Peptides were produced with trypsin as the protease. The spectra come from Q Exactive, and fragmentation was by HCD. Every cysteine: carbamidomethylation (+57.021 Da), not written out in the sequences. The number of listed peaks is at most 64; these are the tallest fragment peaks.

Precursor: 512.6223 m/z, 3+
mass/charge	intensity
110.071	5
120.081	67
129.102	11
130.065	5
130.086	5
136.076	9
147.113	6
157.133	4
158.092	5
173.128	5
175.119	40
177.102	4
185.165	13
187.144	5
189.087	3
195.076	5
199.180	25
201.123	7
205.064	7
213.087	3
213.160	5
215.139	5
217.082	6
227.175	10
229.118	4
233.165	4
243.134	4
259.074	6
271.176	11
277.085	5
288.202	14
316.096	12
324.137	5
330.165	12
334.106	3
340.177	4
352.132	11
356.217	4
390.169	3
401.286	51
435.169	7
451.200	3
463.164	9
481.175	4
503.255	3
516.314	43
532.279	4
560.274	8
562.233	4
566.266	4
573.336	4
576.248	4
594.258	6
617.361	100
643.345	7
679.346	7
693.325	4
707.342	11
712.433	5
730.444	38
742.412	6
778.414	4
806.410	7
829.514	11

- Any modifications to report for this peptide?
  Yes. The peptide carries the following: oxidation on M4.

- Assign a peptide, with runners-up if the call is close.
  LLEM[+15.9949]GFVITDIIR [99%]

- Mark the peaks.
  y1 = 175.119, y2 = 288.202, y3 = 401.286, y4 = 516.314, y5 = 617.361, y6 = 730.444, y7 = 829.514, b2 = 227.175, b3 = 356.217, b4 = 503.255, b5 = 560.274, b6 = 707.342, b7 = 806.410, y1-NH3 = 158.092, y2-NH3 = 271.176, y6-H2O = 712.433, b6-CH4SO = 643.345, b7-CH4SO = 742.412, a2 = 199.180, a5 = 532.279, a6 = 679.346, a7 = 778.414, internal-VI-CO = 185.165, internal-IT-CO = 187.144, internal-TD-CO = 189.087, internal-DI-CO = 201.123, internal-M[+15.9949]G = 205.064, internal-VI = 213.160, internal-IT = 215.139, internal-TD = 217.082, internal-DI = 229.118, internal-LE = 243.134, internal-EM[+15.9949]-H2O = 259.074, internal-EM[+15.9949] = 277.085, internal-EM[+15.9949]G-H2O = 316.096, internal-ITD = 330.165, internal-EM[+15.9949]G = 334.106, internal-M[+15.9949]GF = 352.132, internal-LEM[+15.9949] = 390.169, internal-M[+15.9949]GFV = 451.200, internal-EM[+15.9949]GF = 481.175, F immonium = 120.081

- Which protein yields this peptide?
  N(4)-bis(aminopropyl)spermidine synthase (bpsA, B5Y8E1, Coprothermobacter proteolyticus), residues 258 to 270.